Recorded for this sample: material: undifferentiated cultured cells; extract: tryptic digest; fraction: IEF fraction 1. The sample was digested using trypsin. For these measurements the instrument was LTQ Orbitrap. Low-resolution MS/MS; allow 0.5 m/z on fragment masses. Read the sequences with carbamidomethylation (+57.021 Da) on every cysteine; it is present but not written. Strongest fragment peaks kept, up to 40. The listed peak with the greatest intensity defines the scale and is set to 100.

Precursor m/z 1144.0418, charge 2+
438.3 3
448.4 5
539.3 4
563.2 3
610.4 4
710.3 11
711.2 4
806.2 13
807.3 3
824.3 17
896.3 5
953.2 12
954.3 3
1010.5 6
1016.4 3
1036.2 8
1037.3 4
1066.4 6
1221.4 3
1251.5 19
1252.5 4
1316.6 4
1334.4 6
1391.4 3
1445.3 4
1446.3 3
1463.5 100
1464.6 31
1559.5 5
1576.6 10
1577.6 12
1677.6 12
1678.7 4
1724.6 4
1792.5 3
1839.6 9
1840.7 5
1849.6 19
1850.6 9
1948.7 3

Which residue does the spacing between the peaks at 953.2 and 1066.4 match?
Observed 113.2, residue mass 113.1, matched to leucine or isoleucine (L/I).

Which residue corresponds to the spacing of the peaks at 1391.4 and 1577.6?
Gap: 186.2 | Match: tryptophan (W) | Residue mass: 186.1

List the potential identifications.
APVAVGDTLPDGQLGWFDGEDK
Est. probability: 99%

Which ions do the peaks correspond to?
y5 (563.2), y6 (710.3), y7 (896.3), y8 (953.2), y9 (1066.4), y11 (1251.5), y13 (1463.5), y14 (1576.6), y15 (1677.6), y16 (1792.5), y17 (1849.6), y18 (1948.7), y19²⁺ (1010.5), b5 (438.3), b7 (610.4), b9 (824.3), b11 (1036.2), b13 (1221.4), b14 (1334.4), b15 (1391.4), b16 (1577.6), b17 (1724.6), b18 (1839.6), y13-H2O (1445.3), b9-H2O (806.2), b14-H2O (1316.6), b9-H2O isotope (807.3), y8 isotope (954.3), b11 isotope (1037.3), y11 isotope (1252.5), y13-H2O isotope (1446.3), y13 isotope (1464.6), y15 isotope (1678.7), b18 isotope (1840.7), y17 isotope (1850.6)

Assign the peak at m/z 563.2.
m/z 563.2 represents y5, namely the last 5 residues (DGEDK), charge 1+.

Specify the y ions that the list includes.
y5, y6, y7, y8, y9, y11, y13, y14, y15, y16, y17, y18 and y19.

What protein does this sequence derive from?
Peroxiredoxin-2C (PRXIIC, Q9FR35), residues 2 to 23.

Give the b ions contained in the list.
b5, b7, b9, b11, b13, b14, b15, b16, b17 and b18.